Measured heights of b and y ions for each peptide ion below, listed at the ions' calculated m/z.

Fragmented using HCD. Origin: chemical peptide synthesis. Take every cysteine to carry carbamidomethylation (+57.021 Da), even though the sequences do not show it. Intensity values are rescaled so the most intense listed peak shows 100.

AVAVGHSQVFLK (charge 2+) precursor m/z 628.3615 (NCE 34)
'147.113' '41' y1
'171.113' '80' b2
'242.150' '100' b3
'260.197' '29' y2
'341.218' '4' b4
'375.698' '3' b8++
'398.240' '2' b5
'407.265' '21' y3
'425.233' '2' b9++
'429.745' '23' y7++
'458.256' '33' y8++
'506.334' '10' y4
'507.790' '28' y9++
'535.299' '10' b6
'543.309' '49' y10++
'592.843' '9' y11++
'622.331' '7' b7
'634.392' '9' y5
'721.424' '37' y6
'750.389' '15' b8
'849.458' '27' b9
'858.483' '20' y7
'915.505' '71' y8
'996.526' '20' b10
'1014.573' '20' y9
'1085.610' '28' y10
'1109.610' '4' b11

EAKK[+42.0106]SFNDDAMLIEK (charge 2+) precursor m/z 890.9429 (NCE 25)
'147.113' '23' y1
'276.155' '41' y2
'329.182' '10' b3
'389.239' '33' y3
'499.287' '51' b4
'502.324' '13' y4
'640.285' '10' b11++
'696.827' '21' b12++
'704.401' '26' y6
'753.369' '7' b13++
'790.903' '75' y13++
'817.890' '11' b14++
'819.428' '12' y7
'826.422' '40' y14++
'934.455' '9' y8
'962.458' '8' b8
'1048.498' '13' y9
'1077.485' '9' b9
'1195.566' '27' y10
'1282.598' '100' y11
'1452.704' '63' y12
'1505.730' '11' b13

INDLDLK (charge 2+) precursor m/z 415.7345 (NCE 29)
'147.113' '22' y1
'228.134' '14' b2
'260.197' '70' y2
'343.161' '17' b3
'375.224' '22' y3
'488.308' '22' y4
'571.272' '6' b5
'603.335' '43' y5
'717.378' '100' y6

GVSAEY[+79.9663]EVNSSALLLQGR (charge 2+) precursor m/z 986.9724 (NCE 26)
'157.097' '2' b2
'175.119' '12' y1
'232.140' '56' y2
'244.129' '7' b3
'315.166' '7' b4
'360.199' '79' y3
'444.209' '7' b5
'473.283' '94' y4
'586.367' '67' y5
'687.239' '16' b6
'699.451' '33' y6
'770.488' '34' y7
'816.281' '28' b7
'829.893' '6' y14++
'857.520' '35' y8
'865.411' '3' y15++
'908.927' '9' y16++
'915.350' '28' b8
'944.552' '52' y9
'1029.392' '10' b9
'1058.595' '100' y10
'1116.425' '11' b10
'1157.664' '42' y11
'1203.457' '2' b11
'1274.494' '4' b12
'1286.706' '35' y12
'1387.578' '6' b13
'1500.662' '10' b14
'1529.736' '22' y13
'1613.746' '3' b15
'1658.779' '7' y14

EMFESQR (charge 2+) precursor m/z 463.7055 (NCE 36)
'175.119' '39' y1
'261.090' '9' b2
'303.178' '12' y2
'390.210' '100' y3
'519.252' '80' y4
'666.321' '94' y5
'797.361' '5' y6

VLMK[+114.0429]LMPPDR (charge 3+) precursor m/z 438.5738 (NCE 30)
'175.119' '21' y1
'213.160' '14' b2
'242.629' '22' y4++
'290.146' '3' y2
'293.673' '1' b4++
'344.200' '2' b3
'387.199' '29' y3
'484.251' '100' y4
'485.761' '1' y7++
'586.338' '3' b4
'615.292' '10' y5
'699.422' '10' b5
'728.376' '8' y6
'830.463' '2' b6
'970.514' '1' y7

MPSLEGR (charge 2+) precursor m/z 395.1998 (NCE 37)
'175.119' '15' y1
'229.101' '2' b2
'232.140' '44' y2
'316.133' '2' b3
'329.680' '9' y6++
'361.183' '17' y3
'474.267' '27' y4
'561.299' '100' y5
'658.352' '44' y6

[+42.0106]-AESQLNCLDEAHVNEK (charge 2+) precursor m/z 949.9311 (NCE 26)
'147.113' '17' y1
'243.098' '65' b2
'276.155' '15' y2
'330.130' '54' b3
'390.198' '81' y3
'458.188' '83' b4
'489.267' '47' y4
'571.272' '56' b5
'607.777' '4' y10++
'626.326' '53' y5
'664.799' '12' y11++
'685.315' '8' b6
'697.363' '31' y6
'721.341' '21' y12++
'755.336' '1' b13++
'785.370' '10' y13++
'812.357' '2' b14++
'826.405' '35' y7
'828.886' '38' y14++
'845.346' '27' b7
'876.878' '1' b15++
'893.407' '20' y15++
'941.432' '100' y8
'958.430' '3' b8
'1054.516' '28' y9
'1073.457' '1' b9
'1202.499' '2' b10
'1214.547' '38' y10
'1273.536' '1' b11
'1328.590' '68' y11
'1410.595' '12' b12
'1441.674' '30' y12
'1509.664' '10' b13
'1569.733' '3' y13
'1623.707' '4' b14
'1656.765' '2' y14
'1752.749' '3' b15